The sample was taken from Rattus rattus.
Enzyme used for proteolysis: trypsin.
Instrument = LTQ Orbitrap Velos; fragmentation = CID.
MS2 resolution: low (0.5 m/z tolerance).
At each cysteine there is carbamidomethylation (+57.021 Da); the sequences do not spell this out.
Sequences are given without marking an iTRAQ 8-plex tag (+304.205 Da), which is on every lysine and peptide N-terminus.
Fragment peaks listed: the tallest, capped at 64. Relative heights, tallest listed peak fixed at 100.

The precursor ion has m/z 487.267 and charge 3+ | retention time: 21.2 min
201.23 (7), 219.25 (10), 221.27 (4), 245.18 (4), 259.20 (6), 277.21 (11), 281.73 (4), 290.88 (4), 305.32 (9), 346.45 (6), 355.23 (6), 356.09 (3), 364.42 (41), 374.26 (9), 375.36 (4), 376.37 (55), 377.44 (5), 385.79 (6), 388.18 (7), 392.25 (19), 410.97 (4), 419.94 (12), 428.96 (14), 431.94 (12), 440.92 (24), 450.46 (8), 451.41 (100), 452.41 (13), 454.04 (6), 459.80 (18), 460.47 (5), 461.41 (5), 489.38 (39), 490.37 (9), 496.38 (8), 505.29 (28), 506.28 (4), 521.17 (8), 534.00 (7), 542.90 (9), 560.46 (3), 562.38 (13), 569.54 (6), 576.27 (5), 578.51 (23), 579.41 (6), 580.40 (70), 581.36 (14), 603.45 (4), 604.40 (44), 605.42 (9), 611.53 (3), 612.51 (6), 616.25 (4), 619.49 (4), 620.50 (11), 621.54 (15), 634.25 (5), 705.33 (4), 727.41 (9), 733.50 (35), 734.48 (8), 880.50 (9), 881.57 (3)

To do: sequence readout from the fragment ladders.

The uncharged mass of the precursor at m/z 487.267 (3+) is 1458.779 Da.

y ions, from the C-terminus, starting at water plus a proton (19.018):
y1 451.41: +432.39 = K(+304.21)
y2 580.40: +128.99 = E
y3 727.41: +147.01 = a mass that would fit F, or M(+15.99)
What is left from the last y ion to MH+: 732.38 = a gap, left open

b ladder, starting at 1.007 for a proton, read from the N-terminus:
b1 376.37: +375.36 = A with the terminal +304.21
b2 489.38: +113.01 = L/I
b3 604.40: +115.02 = D
b4 733.50: +129.10 = E
b5 880.50: +147.00 = a mass that would fit F, or M(+15.99)
From the end of the b ladder to the whole peptide (MH+, less water): 561.28 = a mass that would fit E + K(+304.21)

Partial sequence: ALDE<gap 147.00>EK. L stands for leucine or isoleucine, which have the same mass.

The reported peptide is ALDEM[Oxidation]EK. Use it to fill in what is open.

M[Oxidation] accounts for the 147.00 gap (calc. 147.035).
Total: 1458.785 Da calculated, 1458.779 Da from the precursor.

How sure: confident, 99%
Assigned peaks: 451.41 -> y1; 580.40 -> y2; 376.37 -> b1; 604.40 -> b3; 364.42 -> y3++; 489.38 -> b2; 733.50 -> b4; 505.29 -> b6++; 440.92 -> b5++; 428.96 -> y4++; 581.36 -> y2 isotope; 452.41 -> y1 isotope; 562.38 -> y2-H2O; 431.94 -> b5-H2O++; 419.94 -> y4-H2O++; 727.41 -> y3; 542.90 -> y6++; 490.37 -> b2 isotope; 605.42 -> b3 isotope; 880.50 -> b5; 734.48 -> b4 isotope; 377.44 -> b1 isotope; 881.57 -> b5 isotope